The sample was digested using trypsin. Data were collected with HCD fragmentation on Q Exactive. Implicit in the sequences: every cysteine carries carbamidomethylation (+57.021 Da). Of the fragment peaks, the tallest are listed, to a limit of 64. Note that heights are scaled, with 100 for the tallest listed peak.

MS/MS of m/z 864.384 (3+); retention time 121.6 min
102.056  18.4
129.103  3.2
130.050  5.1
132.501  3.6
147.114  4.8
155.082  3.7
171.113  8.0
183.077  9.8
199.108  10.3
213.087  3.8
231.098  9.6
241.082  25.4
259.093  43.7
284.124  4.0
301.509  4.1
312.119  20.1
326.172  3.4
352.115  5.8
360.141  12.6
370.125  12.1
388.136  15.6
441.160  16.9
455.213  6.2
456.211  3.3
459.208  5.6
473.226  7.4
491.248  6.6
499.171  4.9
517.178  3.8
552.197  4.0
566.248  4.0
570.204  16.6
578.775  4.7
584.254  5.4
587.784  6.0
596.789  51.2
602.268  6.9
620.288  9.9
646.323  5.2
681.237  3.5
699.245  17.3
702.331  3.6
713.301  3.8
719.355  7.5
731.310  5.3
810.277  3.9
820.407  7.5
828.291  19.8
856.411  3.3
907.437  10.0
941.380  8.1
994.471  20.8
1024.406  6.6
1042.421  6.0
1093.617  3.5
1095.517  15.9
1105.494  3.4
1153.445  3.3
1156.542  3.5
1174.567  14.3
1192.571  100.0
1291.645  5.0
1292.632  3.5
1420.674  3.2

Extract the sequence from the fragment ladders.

The uncharged mass of the precursor at m/z 864.384 (3+) is 2590.130 Da.

y ladder (C-terminus first), start = water + proton (19.018):
y1 147.114: +128.096 = K
y 491.248: +344.134 = residues left unassigned
y 620.288: +129.040 = E
y 719.355: +99.067 = V
y 820.407: +101.052 = T
y 907.437: +87.030 = S
y 994.471: +87.034 = S
y 1095.517: +101.046 = T
y 1192.571: +97.054 = P
y 1291.645: +99.074 = V
y 1420.674: +129.029 = E
Whole peptide (MH+) minus the last y ion: 1170.46 = residues left unassigned

Start at 1.007 (a proton) and follow the b series from the N-terminus:
b 183.077: +182.070 = residues left unassigned
b 312.119: +129.042 = E
b 441.160: +129.041 = E
b 570.204: +129.044 = E
b 699.245: +129.041 = E
b 828.291: +129.046 = E
b 941.380: +113.089 = L/I
b 1042.421: +101.041 = T

Joining the ladders at b 1042.421 and y 1420.674: 129.05 = E

From these steps alone: [182.070]EEEEELTEEVPTSSTVE[344.134]K. Leu and Ile weigh the same, so both are written L.

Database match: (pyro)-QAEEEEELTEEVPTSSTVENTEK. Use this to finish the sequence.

Gap 182.070 -> (pyro)-QA (182.069)
Gap 344.134 -> NTE (344.133)
Its calculated mass is 2590.129 Da, and the precursor gives 2590.130.

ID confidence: 0.99
Explained peaks:
imm E	102.056
y1-H2O	129.103
y1	147.114
a2	155.082
int(PT-CO)	171.113
b2	183.077
int(PT)	199.108
int(TE-H2O)	213.087
int(TE)	231.098
int(EE-H2O)	241.082
int(EE)	259.093
a3	284.124
b3	312.119
int(EVP)	326.172
int(TEE)	360.141
int(EEE-H2O)	370.125
int(EEE)	388.136
b4	441.160
int(EEVP)	455.213
int(TEEV)	459.208
int(EELT)	473.226
y4	491.248
int(EEEE)	517.178
b5-H2O	552.197
b5	570.204
y11-H2O(2+)	587.784
y11(2+)	596.789
y5	620.288
y12(2+)	646.323
b6-H2O	681.237
b6	699.245
y6-NH3	702.331
y6	719.355
b7-H2O	810.277
y7	820.407
b7	828.291
y8	907.437
b8	941.380
y9	994.471
b9-H2O	1024.406
b9	1042.421
y10	1095.517
b10-H2O	1153.445
y11-H2O	1174.567
y11	1192.571
y12	1291.645
y13	1420.674